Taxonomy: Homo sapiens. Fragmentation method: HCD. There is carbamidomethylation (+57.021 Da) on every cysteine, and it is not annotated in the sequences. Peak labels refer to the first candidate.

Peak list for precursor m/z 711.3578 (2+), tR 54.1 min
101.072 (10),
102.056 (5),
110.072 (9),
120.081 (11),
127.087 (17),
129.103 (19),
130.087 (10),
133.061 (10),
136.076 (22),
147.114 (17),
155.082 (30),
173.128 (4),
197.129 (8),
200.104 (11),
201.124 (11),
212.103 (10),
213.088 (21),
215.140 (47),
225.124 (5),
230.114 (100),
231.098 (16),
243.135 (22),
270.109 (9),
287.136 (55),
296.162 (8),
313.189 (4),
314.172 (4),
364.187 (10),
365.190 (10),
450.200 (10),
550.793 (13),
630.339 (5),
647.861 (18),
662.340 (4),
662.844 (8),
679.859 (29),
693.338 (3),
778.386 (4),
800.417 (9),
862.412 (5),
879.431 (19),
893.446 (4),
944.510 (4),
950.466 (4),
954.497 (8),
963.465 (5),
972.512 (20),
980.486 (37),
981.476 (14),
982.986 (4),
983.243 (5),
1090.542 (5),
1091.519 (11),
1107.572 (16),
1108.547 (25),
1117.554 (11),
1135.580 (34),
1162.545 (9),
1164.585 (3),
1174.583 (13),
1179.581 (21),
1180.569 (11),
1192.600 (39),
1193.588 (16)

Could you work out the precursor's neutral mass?
The calculation (m/z − 1.00728) × 2 returns 1420.701 Da.

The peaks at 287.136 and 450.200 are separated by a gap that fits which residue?
The spacing comes out at 163.064. That corresponds to tyrosine (Y), residue mass 163.063.

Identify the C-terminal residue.
Asparagine, i.e. N.

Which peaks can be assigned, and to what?
230.11 is y_2+; 287.14 is y_3+; 215.14 is a_2+; 1192.60 is b_11+; 980.49 is y_9+; 1135.58 is b_10+; 155.08 is GP internal; 1108.55 is y_10+; 136.08 is imm(Y); 243.14 is b_2+; 1179.58 is y_11+; 213.09 is y_2-NH3+; 972.51 is b_9+; 879.43 is y_8+; 127.09 is GP-CO internal; 1174.58 is b_11-H2O+; 1091.52 is y_10-NH3+; 200.10 is AQ internal; 450.20 is y_4+; 133.06 is y_1+; 212.10 is y_2-H2O+; 101.07 is imm(Q); 1162.55 is y_11-NH3+; 270.11 is y_3-NH3+; 296.16 is b_3-H2O+; 954.50 is b_9-H2O+; 963.47 is y_9-NH3+; 862.41 is y_8-NH3+; 225.12 is b_2-H2O+; 102.06 is a_1+; 1090.54 is y_10-H2O+; 778.39 is y_7+; 314.17 is b_3+; 313.19 is LAQ internal

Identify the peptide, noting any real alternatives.
1. ELAQTTRTAYGPN [high]

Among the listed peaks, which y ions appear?
y1, y2, y3, y4, y7, y8, y9, y10 and y11.